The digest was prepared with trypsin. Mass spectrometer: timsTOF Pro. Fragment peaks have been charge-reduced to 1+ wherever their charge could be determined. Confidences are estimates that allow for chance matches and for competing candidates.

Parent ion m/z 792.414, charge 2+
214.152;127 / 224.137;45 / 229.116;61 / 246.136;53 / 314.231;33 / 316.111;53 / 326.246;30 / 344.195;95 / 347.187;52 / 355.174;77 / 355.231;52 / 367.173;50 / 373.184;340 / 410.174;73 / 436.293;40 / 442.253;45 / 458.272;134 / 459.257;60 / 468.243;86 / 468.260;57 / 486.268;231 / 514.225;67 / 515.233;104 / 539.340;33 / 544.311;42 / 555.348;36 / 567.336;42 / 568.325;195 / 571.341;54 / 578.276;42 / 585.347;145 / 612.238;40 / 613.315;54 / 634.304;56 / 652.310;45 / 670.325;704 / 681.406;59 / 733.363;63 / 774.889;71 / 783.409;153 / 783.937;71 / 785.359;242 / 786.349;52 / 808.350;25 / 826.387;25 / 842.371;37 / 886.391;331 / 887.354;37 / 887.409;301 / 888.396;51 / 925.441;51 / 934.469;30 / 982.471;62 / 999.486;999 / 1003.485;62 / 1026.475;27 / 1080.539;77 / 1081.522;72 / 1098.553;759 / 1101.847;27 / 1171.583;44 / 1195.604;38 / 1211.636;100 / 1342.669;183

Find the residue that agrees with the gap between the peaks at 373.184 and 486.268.
The gap is 113.084, which matches leucine or isoleucine (L/I), residue mass 113.084.

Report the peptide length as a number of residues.
14 residues in total.

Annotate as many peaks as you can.
613.315 y5+, 670.325 y6+, 785.359 y7+, 886.391 y8+, 999.486 y9+, 1098.553 y10+, 1211.636 y11+, 1342.669 y12+, 373.184 b3+, 486.268 b4+, 585.347 b5+, 410.174 y3-NH3+, 652.310 y6-H2O+, 982.471 y9-NH3+, 1080.539 y10-H2O+, 1081.522 y10-NH3+, 224.137 b2-H2O+, 355.174 b3-H2O+, 468.260 b4-H2O+, 567.336 b5-H2O+, 568.325 b5-NH3+, 681.406 b6-NH3+, 214.152 a2+, 783.409 p-H2O++, 326.246 int. IVI

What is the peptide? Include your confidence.
  QLMIVITDGVSHDR (0.99)